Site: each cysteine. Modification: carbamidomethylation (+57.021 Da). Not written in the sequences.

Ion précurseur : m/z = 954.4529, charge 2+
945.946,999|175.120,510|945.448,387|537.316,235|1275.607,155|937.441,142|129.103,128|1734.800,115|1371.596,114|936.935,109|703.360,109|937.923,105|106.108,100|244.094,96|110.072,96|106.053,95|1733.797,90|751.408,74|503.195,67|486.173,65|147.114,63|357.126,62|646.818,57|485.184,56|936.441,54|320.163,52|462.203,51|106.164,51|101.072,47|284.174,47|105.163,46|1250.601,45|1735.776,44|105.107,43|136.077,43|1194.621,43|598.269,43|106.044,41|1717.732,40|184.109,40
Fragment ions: 175.12 y1 +R, 537.32 y4 +AYK, 646.82 y10++, 703.36 y11++ +L, 503.20 b4, 1371.60 b11, 1733.80 b14 +AYK, 1275.61 y10-NH3, 357.13 b3-NH3, 485.18 b4-H2O, 486.17 b4-NH3, 598.27 b5-H2O, 101.07 a1, 945.45 precursor-H2O++, 945.95 precursor-NH3++, 244.09 internal-NE, 136.08 immonium Y, 1734.80 b14 iso1
Candidates:
1. QMNELPEEERDAYKR: good
PTMs: none
Elemental formula: C79H126N24O29S
Error: +3.6 ppm
Bond coverage: 4 of 14
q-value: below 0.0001
Protein: Mitochondrial 37S ribosomal protein PET123 (CAALFM_C600550WA, Q59NG6)
Position in protein: 86-100
Taxon: Candida albicans
Order taken from the database: Q1-E4, P6-D11, A12-K14

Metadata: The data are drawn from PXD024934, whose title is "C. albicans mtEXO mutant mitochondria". Sample organism: Candida albicans. Experimental condition: material: isolated mitochondria; extract: FASP trypsin digest. The protease used was trypsin. MS instrument: LTQ Orbitrap Elite | fragmentation: HCD.